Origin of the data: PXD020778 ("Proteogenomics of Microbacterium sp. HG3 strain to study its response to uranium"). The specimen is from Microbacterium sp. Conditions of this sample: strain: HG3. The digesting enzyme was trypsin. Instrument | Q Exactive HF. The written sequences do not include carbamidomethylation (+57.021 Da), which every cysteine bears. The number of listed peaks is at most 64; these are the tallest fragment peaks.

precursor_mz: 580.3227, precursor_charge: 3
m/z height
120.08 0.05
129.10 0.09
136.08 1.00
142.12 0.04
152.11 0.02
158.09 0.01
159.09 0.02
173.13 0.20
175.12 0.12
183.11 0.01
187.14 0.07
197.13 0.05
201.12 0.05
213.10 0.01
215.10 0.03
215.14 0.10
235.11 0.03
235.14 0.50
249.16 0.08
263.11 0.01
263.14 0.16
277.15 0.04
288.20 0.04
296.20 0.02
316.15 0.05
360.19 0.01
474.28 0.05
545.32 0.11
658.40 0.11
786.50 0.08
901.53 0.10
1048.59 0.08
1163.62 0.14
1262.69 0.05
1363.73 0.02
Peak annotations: 120.08 [imm F], 136.08 [imm Y], 158.09 [y1-17], 159.09 [imm W], 173.13 [internal-TV-28], 175.12 [y1], 183.11 [internal-TV-18], 187.14 [internal-LT-28], 197.13 [internal-LT-18], 201.12 [internal-TV], 215.10 [internal-VD], 215.14 [internal-LT], 235.14 [a2], 249.16 [internal-YL-28], 263.14 [b2], 277.15 [internal-YL], 288.20 [y2], 316.15 [internal-TVD], 474.28 [y3], 545.32 [y4], 658.40 [y5], 786.50 [y6], 901.53 [y7], 1048.59 [y8], 1163.62 [y9], 1262.69 [y10], 1363.73 [y11]
Likeliest peptide: VYLTVDFDKLAWIR (99%)
Modified residues: none
Calculated mass: 1737.9454 Da
Share of listed intensity explained: 94%
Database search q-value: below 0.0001
Stretches of unproven order: V1-Y2